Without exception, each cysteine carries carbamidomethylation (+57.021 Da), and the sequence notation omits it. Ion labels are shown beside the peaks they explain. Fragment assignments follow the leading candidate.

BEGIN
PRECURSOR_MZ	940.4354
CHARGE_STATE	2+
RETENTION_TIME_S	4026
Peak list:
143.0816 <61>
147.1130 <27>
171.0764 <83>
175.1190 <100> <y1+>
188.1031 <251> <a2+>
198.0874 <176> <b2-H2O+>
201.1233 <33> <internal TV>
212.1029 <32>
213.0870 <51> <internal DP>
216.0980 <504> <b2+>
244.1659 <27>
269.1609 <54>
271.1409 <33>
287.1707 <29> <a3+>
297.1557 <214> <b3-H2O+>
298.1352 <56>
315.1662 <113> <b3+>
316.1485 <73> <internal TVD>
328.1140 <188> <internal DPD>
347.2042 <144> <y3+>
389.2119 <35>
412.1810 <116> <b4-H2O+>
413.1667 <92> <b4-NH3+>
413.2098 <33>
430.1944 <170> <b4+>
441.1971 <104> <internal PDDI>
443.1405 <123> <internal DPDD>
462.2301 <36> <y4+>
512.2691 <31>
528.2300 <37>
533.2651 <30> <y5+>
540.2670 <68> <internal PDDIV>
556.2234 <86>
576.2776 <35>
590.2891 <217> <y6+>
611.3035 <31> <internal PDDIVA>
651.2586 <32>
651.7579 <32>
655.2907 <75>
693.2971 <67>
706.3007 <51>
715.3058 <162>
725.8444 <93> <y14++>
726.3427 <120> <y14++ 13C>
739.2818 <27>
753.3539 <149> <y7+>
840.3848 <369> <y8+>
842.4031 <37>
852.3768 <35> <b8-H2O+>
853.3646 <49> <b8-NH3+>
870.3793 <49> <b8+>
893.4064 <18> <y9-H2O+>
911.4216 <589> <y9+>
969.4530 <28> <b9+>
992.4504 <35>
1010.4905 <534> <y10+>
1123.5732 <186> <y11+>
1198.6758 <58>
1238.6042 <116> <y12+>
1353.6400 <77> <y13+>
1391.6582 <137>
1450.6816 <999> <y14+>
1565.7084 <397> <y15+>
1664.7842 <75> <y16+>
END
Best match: NTVDPDDIVASYGADTAR (high)
PTMs: none
Elemental formula: C78H122N22O32
Monoisotopic mass: 1878.8595 Da
Cleavages seen: 15 of 17
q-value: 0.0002
Order not shown by the fragments: N1-T2, T16-A17

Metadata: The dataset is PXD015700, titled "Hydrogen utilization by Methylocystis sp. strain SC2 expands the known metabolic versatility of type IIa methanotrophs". Sample from Methylocystis hydrogenophila. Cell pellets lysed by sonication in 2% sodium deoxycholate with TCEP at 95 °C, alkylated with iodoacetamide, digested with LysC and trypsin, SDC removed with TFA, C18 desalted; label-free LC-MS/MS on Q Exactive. Sample conditions: strain: SC2; material: cells. Digestion: trypsin. Instrument for these spectra: Q Exactive.